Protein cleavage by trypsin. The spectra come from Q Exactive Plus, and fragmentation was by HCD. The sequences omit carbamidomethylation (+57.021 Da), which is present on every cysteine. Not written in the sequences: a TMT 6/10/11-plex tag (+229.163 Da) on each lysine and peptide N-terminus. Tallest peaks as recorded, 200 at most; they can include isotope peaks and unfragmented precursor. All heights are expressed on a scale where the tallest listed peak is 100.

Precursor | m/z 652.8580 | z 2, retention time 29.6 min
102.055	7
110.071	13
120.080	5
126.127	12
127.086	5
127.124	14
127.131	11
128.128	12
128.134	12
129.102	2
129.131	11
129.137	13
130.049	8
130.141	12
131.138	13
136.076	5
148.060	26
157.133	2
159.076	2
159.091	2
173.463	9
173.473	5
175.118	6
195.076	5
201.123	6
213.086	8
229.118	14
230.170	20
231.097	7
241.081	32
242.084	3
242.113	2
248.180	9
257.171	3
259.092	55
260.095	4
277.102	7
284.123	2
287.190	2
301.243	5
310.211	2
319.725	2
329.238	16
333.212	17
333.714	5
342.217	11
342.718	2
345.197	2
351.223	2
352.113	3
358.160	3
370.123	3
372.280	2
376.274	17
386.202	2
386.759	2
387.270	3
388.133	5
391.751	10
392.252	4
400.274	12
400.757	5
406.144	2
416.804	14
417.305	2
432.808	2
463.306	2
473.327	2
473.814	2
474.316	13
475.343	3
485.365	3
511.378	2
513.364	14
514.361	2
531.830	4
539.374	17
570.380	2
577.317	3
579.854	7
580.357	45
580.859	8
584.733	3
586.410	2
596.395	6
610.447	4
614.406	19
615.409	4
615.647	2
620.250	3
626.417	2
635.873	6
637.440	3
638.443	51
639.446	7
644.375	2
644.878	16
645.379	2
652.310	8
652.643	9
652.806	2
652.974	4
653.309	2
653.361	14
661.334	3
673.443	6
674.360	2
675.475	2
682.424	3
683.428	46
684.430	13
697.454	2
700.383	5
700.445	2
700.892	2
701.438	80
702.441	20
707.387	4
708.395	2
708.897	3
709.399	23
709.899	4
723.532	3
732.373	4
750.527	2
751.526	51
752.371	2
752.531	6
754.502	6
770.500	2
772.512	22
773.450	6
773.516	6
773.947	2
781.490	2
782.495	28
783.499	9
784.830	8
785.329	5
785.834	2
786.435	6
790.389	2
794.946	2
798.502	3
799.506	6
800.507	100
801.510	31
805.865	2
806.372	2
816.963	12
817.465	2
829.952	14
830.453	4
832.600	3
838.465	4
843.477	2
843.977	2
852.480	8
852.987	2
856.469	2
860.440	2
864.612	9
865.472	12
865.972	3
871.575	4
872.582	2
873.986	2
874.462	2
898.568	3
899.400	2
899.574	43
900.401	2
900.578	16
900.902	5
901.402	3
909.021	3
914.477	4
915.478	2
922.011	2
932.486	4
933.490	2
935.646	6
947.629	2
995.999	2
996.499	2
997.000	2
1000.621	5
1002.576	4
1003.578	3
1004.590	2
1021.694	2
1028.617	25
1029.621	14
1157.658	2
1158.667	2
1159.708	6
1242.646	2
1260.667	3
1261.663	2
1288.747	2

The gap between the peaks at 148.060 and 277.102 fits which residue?
The two peaks differ by 129.042; this matches glutamate (E), residue mass 129.043.

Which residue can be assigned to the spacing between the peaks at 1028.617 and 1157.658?
With a residue mass of 129.043, glutamate (E) matches the gap of 129.041.

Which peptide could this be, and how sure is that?
GLLTSVVEEE
Reliability: 99%

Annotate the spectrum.
148.060  y1
277.102  y2
406.144  y3
287.190  b1
400.274  b2
513.364  b3
614.406  b4
701.438  b5
800.507  b6
899.574  b7
1028.617  b8
1157.658  b9
130.049  y1-H2O
259.092  y2-H2O
388.133  y3-H2O
596.395  b4-H2O
683.428  b5-H2O
782.495  b6-H2O
372.280  a2
485.365  a3
586.410  a4
673.443  a5
772.512  a6
871.575  a7
1000.621  a8
358.160  internal-VEE
102.055  Imm-E
230.170  cleaved tag
126.127  reporter ion
127.124  reporter ion
127.131  reporter ion
128.128  reporter ion
128.134  reporter ion
129.131  reporter ion
129.137  reporter ion
130.141  reporter ion
131.138  reporter ion
260.095  y2-H2O M+1
615.409  b4 M+1
684.430  b5-H2O M+1
702.441  b5 M+1
773.516  a6 M+1
783.499  b6-H2O M+1
801.510  b6 M+1
872.582  a7 M+1
900.578  b7 M+1
1029.621  b8 M+1
1158.667  b9 M+1

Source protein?
Putative 60S ribosomal protein (CTHT_0059140, G0SD68, Chaetomium thermophilum), residues 111 to 120.

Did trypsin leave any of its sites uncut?
Zero missed sites.

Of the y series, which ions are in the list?
y1, y2 and y3.